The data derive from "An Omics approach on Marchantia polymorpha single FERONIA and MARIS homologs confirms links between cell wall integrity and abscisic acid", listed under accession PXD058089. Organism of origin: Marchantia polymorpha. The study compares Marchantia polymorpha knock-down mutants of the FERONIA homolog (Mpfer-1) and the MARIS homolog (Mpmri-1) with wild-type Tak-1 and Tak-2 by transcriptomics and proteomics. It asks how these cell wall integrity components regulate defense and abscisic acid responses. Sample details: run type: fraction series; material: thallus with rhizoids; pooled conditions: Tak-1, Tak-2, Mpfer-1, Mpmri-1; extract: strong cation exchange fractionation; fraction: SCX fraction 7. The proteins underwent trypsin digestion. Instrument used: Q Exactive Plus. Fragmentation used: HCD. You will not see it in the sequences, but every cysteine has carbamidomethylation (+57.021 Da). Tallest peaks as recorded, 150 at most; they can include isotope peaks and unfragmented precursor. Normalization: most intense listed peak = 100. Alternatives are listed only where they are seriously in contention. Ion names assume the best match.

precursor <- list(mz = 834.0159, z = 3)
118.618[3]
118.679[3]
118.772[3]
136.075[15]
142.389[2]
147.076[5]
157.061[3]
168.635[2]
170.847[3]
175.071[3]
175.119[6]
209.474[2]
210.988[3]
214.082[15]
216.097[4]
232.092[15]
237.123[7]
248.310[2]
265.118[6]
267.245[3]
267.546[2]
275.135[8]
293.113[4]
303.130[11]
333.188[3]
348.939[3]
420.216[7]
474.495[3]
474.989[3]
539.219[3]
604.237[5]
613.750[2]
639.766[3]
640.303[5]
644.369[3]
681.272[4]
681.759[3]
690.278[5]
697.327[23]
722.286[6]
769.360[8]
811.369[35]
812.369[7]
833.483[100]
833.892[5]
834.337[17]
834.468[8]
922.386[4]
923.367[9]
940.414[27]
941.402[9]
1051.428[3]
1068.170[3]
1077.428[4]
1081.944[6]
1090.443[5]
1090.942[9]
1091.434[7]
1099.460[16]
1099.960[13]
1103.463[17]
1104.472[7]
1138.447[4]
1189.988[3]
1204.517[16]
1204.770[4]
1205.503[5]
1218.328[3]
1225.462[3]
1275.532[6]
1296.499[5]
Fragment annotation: 175.12 (y1); 333.19 (y3); 420.22 (y4); 640.30 (y6); 697.33 (y7); 811.37 (y8); 940.41 (y9); 1103.46 (y10); 1204.52 (y11); 1099.46 (y21++); 175.07 (b2); 232.09 (b3); 303.13 (b4); 1138.45 (b12); 1296.50 (b14); 922.39 (y9-H2O); 941.40 (y18-H2O++); 1090.44 (y21-H2O++); 1090.94 (y21-NH3++); 157.06 (b2-H2O); 214.08 (b3-H2O); 604.24 (b13-H2O++); 639.77 (b14-H2O++); 690.28 (b15-H2O++); 147.08 (a2); 275.14 (a4); 216.10 (int SGA); 237.12 (int TY-CO); 265.12 (int TY); 293.11 (int YE); 136.08 (imm Y); 812.37 (y8 isotope); 1099.96 (y21++ isotope); 1104.47 (y10 isotope)
Peptide: SSGAPSNHGNDNSATYENGGYSSAR
Chance of being right: 99%
PTMs: none
Elemental formula: C99H146N34O43
Precursor mass error: -1.0 ppm
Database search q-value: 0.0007
Protein: DUF7725 domain-containing protein (MARPO_0021s0043, A0A2R6XDM8)
Residues: 1039-1063
Neutral mass: 2499.026 Da